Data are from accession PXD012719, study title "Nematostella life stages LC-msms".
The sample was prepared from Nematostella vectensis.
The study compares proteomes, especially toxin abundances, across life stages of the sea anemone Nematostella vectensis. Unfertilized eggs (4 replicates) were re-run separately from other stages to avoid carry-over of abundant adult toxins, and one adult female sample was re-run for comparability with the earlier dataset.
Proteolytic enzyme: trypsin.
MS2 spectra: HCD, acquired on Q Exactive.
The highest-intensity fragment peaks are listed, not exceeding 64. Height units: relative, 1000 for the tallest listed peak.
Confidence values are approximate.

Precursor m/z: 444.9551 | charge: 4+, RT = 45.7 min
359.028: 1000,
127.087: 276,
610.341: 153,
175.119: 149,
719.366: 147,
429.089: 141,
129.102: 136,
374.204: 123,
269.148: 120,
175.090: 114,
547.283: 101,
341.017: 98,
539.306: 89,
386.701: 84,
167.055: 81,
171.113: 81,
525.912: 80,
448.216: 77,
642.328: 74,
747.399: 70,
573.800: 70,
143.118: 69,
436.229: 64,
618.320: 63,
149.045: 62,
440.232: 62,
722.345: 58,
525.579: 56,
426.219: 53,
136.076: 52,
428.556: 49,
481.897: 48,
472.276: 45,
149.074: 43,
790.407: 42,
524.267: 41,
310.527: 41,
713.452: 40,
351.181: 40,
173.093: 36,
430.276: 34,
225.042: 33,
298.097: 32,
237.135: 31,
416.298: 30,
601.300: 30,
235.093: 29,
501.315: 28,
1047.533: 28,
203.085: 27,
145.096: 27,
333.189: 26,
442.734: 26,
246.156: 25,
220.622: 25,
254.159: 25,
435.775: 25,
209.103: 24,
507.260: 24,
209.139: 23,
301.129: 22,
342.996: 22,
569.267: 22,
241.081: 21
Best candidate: AMMC[Carbamidomethyl]HVYHHALHNR (very high)
Calculated mass: 1775.7919 Da; Matched intensity: 30%; Bonds covered: 12 of 13; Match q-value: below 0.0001; Residues whose order the peaks leave open: H12-N13
Ion assignments: [(175.119, "y1+"), (426.219, "y3+"), (539.306, "y4+"), (610.341, "y5+"), (747.399, "y6+"), (374.204, "y6++"), (442.734, "y7++"), (1047.533, "y8+"), (524.267, "y8++"), (573.800, "y9++"), (642.328, "y10++"), (428.556, "y10+++"), (722.345, "y11++"), (481.897, "y11+++"), (525.579, "y12+++"), (569.267, "y13+++"), (203.085, "b2+"), (175.090, "a2+"), (436.229, "ALHN internal"), (136.076, "Imm-Y"), (525.912, "y12+++ 13C")]